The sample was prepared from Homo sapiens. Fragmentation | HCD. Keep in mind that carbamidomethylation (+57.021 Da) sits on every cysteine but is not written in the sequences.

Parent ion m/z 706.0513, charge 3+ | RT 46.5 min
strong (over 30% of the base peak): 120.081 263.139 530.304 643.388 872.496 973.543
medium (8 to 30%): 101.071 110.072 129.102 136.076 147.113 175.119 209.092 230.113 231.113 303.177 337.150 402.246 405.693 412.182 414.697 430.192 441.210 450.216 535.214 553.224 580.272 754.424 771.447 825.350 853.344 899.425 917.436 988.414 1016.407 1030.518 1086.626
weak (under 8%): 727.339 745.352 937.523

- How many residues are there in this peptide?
  Residue count: 19.

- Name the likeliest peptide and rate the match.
  1. EGKDPAFTALLTTQLQVQR (confidence 99%)

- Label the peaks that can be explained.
  101.071: imm. Q, 120.081: imm. F, 175.119: y1, 230.113: int. TQ, 303.177: y2, 402.246: y3, 412.182: b4-H2O, 414.697: b8-H2O(2+), 430.192: b4, 450.216: b9-H2O(2+), 530.304: y4, 580.272: b6-H2O, 643.388: y5, 727.339: b7-H2O, 745.352: b7, 754.424: y6-NH3, 771.447: y6, 872.496: y7, 899.425: b9-H2O, 917.436: b9, 973.543: y8, 1030.518: b10, 1086.626: y9

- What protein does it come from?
  Cysteine-rich secretory protein 2 (CRISP2, P16562), residues 20 to 38.

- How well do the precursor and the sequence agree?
  We calculate m/z 706.0514, so the error is -0.2 ppm.